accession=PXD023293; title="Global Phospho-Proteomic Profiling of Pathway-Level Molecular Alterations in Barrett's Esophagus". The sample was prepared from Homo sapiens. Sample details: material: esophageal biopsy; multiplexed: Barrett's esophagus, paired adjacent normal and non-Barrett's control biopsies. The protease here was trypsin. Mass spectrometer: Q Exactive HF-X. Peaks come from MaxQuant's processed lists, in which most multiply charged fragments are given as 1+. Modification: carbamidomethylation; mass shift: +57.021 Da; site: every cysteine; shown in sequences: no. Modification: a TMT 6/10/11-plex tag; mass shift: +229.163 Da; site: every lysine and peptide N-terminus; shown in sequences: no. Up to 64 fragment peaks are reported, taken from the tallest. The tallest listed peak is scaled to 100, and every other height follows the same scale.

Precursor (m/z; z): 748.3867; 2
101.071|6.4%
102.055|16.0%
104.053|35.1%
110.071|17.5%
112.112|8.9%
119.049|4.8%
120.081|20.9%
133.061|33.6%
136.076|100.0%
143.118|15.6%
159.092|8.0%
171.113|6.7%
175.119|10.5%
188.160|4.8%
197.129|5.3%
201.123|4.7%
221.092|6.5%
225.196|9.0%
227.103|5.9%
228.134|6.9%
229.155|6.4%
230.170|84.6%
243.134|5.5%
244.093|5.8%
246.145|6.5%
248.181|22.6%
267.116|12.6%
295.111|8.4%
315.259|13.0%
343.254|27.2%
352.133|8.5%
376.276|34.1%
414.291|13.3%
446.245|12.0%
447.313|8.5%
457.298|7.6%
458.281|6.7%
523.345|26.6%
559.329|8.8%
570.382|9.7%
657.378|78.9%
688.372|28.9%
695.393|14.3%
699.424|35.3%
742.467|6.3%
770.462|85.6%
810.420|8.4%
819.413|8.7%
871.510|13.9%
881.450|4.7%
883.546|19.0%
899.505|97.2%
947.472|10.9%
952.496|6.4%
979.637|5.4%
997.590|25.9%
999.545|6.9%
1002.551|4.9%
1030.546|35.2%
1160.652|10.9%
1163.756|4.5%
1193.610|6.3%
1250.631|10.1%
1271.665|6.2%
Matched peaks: 101.071 -> immonium Q, 102.055 -> immonium E, 104.053 -> immonium M, 133.061 -> y1, 136.076 -> immonium Y, 143.118 -> int. GI-CO, 171.113 -> int. GI, 221.092 -> int. YG, 228.134 -> y2-H2O, 230.170 -> cleaved tag, 243.134 -> int. LE, 244.093 -> int. QD, 246.145 -> y2, 267.116 -> int. MY-CO, 295.111 -> int. MY, 315.259 -> a1, 343.254 -> b1, 352.133 -> int. MYG, 414.291 -> b2, 657.378 -> b4, 742.467 -> a5, 770.462 -> b5, 871.510 -> a6, 899.505 -> b6, 1002.551 -> a7, 1030.546 -> b7, 1193.610 -> b8, 1250.631 -> b9
First choice: IAQDLEMYGIN - 0.99
PTMs: only the fixed ones | Theoretical neutral mass: 1494.7591 Da | Error: -0.2 ppm | Cleavages seen: 9 of 10 | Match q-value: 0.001 | Protein match: Ezrin (EZR, P15311) | Protein positions: 194-204 | Measured neutral mass: 1494.759 Da